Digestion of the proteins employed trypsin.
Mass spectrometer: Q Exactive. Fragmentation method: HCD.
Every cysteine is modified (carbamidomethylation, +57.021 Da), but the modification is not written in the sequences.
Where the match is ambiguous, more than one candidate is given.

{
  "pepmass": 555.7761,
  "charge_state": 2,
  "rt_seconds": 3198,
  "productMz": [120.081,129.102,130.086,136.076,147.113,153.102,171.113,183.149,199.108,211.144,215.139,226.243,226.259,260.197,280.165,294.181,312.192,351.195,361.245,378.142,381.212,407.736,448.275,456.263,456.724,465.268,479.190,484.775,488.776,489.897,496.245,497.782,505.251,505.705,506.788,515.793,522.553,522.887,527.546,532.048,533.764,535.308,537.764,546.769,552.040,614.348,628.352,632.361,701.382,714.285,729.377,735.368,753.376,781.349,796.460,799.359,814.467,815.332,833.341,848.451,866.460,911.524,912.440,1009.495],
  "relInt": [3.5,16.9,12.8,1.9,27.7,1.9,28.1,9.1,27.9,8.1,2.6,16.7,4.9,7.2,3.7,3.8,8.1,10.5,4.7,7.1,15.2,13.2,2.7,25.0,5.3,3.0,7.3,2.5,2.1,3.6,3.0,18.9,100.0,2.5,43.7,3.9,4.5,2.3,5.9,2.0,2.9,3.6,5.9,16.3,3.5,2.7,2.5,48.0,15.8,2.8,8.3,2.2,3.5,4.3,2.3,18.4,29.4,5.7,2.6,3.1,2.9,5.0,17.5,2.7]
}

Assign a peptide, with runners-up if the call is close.
TPLS[Phospho]PSSTLK (99%)

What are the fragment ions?
129.102 y(1)-H2O, 130.086 y(1)-NH3, 147.113 y(1), 171.113 a(2), 183.149 internal PL-CO, 199.108 b(2), 211.144 internal PL, 215.139 internal TL, 260.197 y(2), 294.181 b(3)-H2O, 312.192 b(3), 351.195 y(7)-H3PO4^2, 361.245 y(3), 378.142 internal PLS[Phospho], 381.212 b(4)-H3PO4, 407.736 y(8)-H3PO4^2, 448.275 y(4), 456.263 y(9)-H3PO4^2, 456.724 y(8)^2, 479.190 b(4), 496.245 y(9)-H2O^2, 505.251 y(9)^2, 506.788 precursor-H3PO4^2, 535.308 y(5), 546.769 precursor-H2O^2, 614.348 y(6)-H2O, 632.361 y(6), 701.382 y(7)-H3PO4, 753.376 b(8)-H3PO4, 781.349 y(7)-H2O, 799.359 y(7), 814.467 y(8)-H3PO4, 833.341 b(8)-H2O, 866.460 b(9)-H3PO4, 911.524 y(9)-H3PO4, 912.440 y(8), 1009.495 y(9)